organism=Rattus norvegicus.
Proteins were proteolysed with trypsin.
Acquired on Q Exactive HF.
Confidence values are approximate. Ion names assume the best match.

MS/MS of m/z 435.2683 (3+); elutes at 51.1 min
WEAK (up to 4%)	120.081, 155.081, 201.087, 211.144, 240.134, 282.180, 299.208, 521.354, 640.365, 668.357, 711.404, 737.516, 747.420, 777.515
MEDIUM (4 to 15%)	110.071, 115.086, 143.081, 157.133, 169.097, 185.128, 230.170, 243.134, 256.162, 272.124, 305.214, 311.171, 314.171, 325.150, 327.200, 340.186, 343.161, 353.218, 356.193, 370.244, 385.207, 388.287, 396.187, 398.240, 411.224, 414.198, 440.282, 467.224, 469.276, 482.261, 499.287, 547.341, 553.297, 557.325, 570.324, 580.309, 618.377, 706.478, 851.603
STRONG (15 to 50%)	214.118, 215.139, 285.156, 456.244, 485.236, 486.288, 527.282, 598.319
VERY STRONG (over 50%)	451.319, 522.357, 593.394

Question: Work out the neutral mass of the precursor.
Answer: M = (m/z − 1.00728) × 3 = 1302.783 Da.

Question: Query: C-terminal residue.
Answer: Lysine [K].

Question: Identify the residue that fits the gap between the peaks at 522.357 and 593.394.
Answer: Delta = 71.037; match: alanine (A) (residue mass 71.037).

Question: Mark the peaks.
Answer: 451.32 -> y1 | 522.36 -> y2 | 593.39 -> y3 | 706.48 -> y4 | 777.52 -> y5 | 243.13 -> b2 | 314.17 -> b3 | 385.21 -> b4 | 456.24 -> b5 | 527.28 -> b6 | 598.32 -> b7 | 711.40 -> b8 | 580.31 -> b7-H2O | 215.14 -> a2 | 499.29 -> a6 | 570.32 -> a7 | 115.09 -> internal AA-CO | 143.08 -> internal AA | 157.13 -> internal AL-CO | 185.13 -> internal AL | 201.09 -> internal EA | 214.12 -> internal AAA | 272.12 -> internal EAA | 285.16 -> internal AAAA | 327.20 -> internal AAAL | 343.16 -> internal EAAA | 305.21 -> tag ion

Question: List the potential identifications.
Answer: {"LEAAAAALAAK(+304.21)": "confident"}

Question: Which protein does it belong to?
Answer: Large ribosomal subunit protein uL4 (Rpl4, P50878), residues 354 to 364 (other genes whose proteins hold it: 1).

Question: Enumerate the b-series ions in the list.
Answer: b2, b3, b4, b5, b6, b7 and b8.